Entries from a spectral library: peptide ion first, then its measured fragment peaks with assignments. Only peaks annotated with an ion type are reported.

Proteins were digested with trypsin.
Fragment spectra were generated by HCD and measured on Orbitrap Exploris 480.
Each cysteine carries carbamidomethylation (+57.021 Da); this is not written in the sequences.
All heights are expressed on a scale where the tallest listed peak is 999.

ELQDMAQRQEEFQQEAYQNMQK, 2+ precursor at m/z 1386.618
257.159	50	y2-H2O
258.143	72	y2-NH3
275.171	88	y2
374.151	37	int(QNM)
406.214	104	y3
503.231	40	y4-NH3
520.253	194	y4
631.292	63	y5-NH3
648.315	145	y5
811.377	146	y6
882.413	163	y7
972.462	72	b8
1011.475	138	y8
1100.534	40	b9
1139.505	61	y9
1144.022	162	y18 2+
1201.510	38	y19 2+
1229.561	89	b10
1250.536	58	y10-NH3
1267.548	49	y10
1358.589	114	b11
1377.631	350	p-H2O 2+
1378.124	999	p-NH3 2+
1414.617	53	y11
1505.646	73	b12
1543.659	38	y12
1633.722	79	b13
1761.779	53	b14
1890.853	62	b15
P(correct): 0.99

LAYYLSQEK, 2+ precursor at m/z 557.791
101.071	22	immonium Q
129.102	125	y1-H2O
130.086	32	y1-NH3
136.075	999	immonium Y
147.113	80	y1
157.133	239	a2
173.128	27	int(LS-CO)
185.128	177	b2
201.124	33	int(LS)
235.107	20	int(AY)
258.144	23	y2-H2O
276.155	31	y2
299.138	97	int(YY-CO)
327.134	50	int(YY)
348.191	43	b3
387.182	27	y3-NH3
404.212	22	y3
491.244	147	y4
604.329	211	y5
767.393	215	y6
930.455	268	y7
1001.485	146	y8
P(correct): 0.99